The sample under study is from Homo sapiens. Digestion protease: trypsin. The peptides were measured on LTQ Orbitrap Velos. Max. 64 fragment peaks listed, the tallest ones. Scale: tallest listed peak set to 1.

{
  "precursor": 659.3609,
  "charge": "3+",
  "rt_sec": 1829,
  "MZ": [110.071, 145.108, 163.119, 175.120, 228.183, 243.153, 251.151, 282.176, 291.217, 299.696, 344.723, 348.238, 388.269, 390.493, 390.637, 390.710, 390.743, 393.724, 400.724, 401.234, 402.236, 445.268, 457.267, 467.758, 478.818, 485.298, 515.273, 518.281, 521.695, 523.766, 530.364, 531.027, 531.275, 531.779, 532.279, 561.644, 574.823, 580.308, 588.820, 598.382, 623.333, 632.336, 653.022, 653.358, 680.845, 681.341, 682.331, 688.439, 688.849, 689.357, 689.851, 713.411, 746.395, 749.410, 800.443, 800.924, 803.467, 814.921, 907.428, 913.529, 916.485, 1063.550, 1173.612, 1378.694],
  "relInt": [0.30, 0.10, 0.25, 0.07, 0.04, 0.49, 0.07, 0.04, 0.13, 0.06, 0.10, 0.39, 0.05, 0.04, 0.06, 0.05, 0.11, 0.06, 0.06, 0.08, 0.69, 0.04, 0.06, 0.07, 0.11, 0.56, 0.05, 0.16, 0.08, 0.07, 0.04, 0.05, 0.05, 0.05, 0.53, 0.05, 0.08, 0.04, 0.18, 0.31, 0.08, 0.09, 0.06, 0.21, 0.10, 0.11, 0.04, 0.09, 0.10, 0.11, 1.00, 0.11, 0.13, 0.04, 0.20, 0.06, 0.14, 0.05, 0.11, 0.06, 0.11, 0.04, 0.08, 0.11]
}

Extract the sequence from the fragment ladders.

The precursor appears at m/z 659.3609 with charge 3+; its neutral mass is 1975.061 Da.

y-ion series, C-terminus onward, starting at 19.018 (water plus a proton):
y1 291.217: +272.199 = K(+144.10)
y2 348.238: +57.021 = G
y3 485.298: +137.060 = H
y4 598.382: +113.084 = L/I
y5 713.411: +115.029 = D
y6 800.443: +87.032 = S
y7 913.529: +113.086 = L/I
y9 1173.612: +260.083 = a mass that would fit E + M
From the final y ion to the full peptide (MH+): 802.46 = an unread stretch

b-ion ladder, read starting at the N-terminus, from a single proton (1.007):
b? 688.439: +687.432 = an unread stretch
b? 803.467: +115.028 = D
b? 1063.550: +260.083 = a mass that would fit E + M
b? 1378.694: +315.144 = an unread stretch

Combined: {687.432}D{260.083}LSDLHGK(+144.10). These steps give only the mass of each gap. Any L could be I.

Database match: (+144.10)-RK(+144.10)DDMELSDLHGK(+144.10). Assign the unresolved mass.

- (+144.10)-RK(+144.10)D: calculated 687.427, observed 687.432
- ME: calculated 260.083, observed 260.083
Calculated mass 1975.052 Da; observed 1975.061 Da.

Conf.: high
Peaks accounted for:
110.071	immonium H
243.153	y_3 2+
251.151	internal LH
291.217	y_1
299.696	y_4 2+
344.723	b_3 2+
348.238	y_2
393.724	b_4-NH3 2+
400.724	y_6 2+
402.236	b_4 2+
457.267	y_7 2+
467.758	b_5 2+
485.298	y_3
523.766	b_6-NH3 2+
532.279	b_6 2+
580.308	b_7-NH3 2+
588.820	b_7 2+
598.382	y_4
623.333	b_8-H2O 2+
632.336	b_8 2+
653.358	precursor-H2O 3+
680.845	b_9-H2O 2+
681.341	b_9-NH3 2+
688.439	b_3
689.851	b_9 2+
713.411	y_5
746.395	b_10 2+
800.443	y_6
803.467	b_4
814.921	b_11 2+
913.529	y_7
1063.550	b_6
1173.612	y_9
1378.694	b_9